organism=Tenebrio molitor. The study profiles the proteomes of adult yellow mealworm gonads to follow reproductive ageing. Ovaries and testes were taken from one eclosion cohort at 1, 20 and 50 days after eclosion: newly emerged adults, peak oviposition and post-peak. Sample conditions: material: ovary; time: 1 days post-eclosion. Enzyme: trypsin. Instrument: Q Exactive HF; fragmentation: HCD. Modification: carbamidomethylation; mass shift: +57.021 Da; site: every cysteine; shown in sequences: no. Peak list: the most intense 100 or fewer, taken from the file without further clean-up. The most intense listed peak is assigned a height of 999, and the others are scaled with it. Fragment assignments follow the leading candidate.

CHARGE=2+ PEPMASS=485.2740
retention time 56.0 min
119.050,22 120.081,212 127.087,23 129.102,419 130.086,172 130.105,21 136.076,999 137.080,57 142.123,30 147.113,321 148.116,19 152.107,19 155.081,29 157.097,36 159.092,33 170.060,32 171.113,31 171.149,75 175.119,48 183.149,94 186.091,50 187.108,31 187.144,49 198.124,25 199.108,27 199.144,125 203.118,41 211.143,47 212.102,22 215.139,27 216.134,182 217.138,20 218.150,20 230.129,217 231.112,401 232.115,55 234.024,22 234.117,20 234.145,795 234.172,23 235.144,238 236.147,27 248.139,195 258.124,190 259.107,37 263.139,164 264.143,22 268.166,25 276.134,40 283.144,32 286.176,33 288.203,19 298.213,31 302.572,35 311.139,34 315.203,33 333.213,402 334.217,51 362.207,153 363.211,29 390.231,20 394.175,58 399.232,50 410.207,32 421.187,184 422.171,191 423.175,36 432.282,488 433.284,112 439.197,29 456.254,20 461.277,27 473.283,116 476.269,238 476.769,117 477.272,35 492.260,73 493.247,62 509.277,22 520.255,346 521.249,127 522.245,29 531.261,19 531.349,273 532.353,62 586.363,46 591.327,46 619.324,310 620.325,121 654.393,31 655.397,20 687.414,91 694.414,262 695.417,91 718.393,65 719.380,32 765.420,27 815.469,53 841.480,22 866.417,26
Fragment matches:
120.081  immonium F
129.102  y1-H2O+
130.086  y1-NH3+
130.105  y1-H2O+ M+1
136.076  immonium Y
137.080  immonium Y M+1
147.113  y1+
148.116  y1+ M+1
171.149  int. VV-CO
187.108  int. VS
199.144  int. VV
216.134  y2-H2O+
217.138  y2-H2O+ M+1
234.145  y2+
235.144  int. YV-CO
236.147  int. YV-CO M+1
248.139  a2+
258.124  b2-H2O+
259.107  b2-NH3+
263.139  int. YV
264.143  int. YV M+1
268.166  int. VVS-H2O
276.134  b2+
283.144  int. FY-CO
286.176  int. VVS
298.213  int. VVV
311.139  int. FY
315.203  y3-H2O+
333.213  y3+
334.217  y3+ M+1
362.207  int. YVV
363.211  int. YVV M+1
410.207  int. FYV
421.187  b3-H2O+
422.171  b3-NH3+
423.175  b3-NH3+ M+1
432.282  y4+
433.284  y4+ M+1
439.197  b3+
461.277  int. YVVV
476.269  prec-H2O++
476.769  prec-H2O++ M+1
477.272  prec-H2O++ M+2
509.277  int. FYVV
520.255  b4-H2O+
531.349  y5+
532.353  y5+ M+1
619.324  b5-H2O+
620.325  b5-H2O+ M+1
694.414  y6+
695.417  y6+ M+1
718.393  b6-H2O+
719.380  b6-NH3+
841.480  y7+
Sequences that fit:
- QFYVVVSK | firm
Chemical formula: C47H72N10O12
Precursor error: +0.3 ppm
Explained intensity: 77%
Precursor neutral mass: 968.533 Da
Termini: one end was not made by the enzyme